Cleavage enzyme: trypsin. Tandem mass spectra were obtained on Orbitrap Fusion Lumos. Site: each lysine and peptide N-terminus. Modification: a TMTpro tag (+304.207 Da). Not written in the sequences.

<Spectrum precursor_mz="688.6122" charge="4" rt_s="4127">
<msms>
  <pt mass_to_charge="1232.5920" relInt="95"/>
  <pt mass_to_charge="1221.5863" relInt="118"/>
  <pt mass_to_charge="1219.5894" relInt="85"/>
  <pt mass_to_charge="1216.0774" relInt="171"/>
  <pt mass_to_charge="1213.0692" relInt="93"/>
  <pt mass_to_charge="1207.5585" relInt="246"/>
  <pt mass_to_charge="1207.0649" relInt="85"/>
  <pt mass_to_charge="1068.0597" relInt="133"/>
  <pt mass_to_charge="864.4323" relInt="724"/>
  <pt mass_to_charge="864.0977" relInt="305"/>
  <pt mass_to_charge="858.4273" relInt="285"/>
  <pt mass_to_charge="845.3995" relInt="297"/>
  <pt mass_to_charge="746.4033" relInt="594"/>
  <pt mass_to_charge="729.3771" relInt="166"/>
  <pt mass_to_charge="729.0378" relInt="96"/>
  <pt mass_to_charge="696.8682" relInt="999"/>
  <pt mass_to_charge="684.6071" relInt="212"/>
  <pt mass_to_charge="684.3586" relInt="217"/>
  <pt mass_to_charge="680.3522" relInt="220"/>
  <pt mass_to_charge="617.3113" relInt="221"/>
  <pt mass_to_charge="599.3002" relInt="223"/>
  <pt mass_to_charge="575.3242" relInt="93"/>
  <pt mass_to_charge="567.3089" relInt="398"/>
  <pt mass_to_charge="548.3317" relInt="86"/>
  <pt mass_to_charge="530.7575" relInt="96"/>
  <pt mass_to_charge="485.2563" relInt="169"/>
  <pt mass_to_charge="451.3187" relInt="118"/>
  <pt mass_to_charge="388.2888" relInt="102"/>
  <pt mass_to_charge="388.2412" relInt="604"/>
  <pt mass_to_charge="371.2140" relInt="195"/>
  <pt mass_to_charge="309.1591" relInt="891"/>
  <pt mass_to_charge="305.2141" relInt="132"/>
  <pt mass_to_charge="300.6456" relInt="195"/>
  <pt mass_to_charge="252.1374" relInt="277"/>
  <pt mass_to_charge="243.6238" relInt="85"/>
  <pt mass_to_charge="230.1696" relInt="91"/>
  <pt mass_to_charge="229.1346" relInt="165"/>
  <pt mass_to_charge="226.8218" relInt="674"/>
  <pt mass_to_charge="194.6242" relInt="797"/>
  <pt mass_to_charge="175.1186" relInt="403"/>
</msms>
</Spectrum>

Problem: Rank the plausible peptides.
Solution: FDYDKDVISSLQDNN(+0.98)GRR, probability 99%

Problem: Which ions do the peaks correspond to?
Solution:
| m/z | ion |
|---|---|
| 175.1186 | y(1) |
| 194.6242 | y(3)^2+ |
| 243.6238 | y(4)-17^2+ |
| 252.1374 | y(4)^2+ |
| 300.6456 | y(5)-17^2+ |
| 305.2141 | cleaved tag |
| 309.1591 | y(5)^2+ |
| 371.2140 | y(3)-17 |
| 388.2412 | y(3) |
| 485.2563 | y(4)-18 |
| 530.7575 | y(9)^2+ |
| 548.3317 | int. DK |
| 567.3089 | b(2) |
| 617.3113 | y(5) |
| 680.3522 | y(12)^2+ |
| 684.3586 | p-17^4+ |
| 684.6071 | p-17^4+ M+1 |
| 696.8682 | b(6)^2+ |
| 729.0378 | y(16)^3+ |
| 729.3771 | y(16)^3+ M+1 |
| 746.4033 | b(7)^2+ |
| 845.3995 | b(4) |
| 1068.0597 | b(13)^2+ |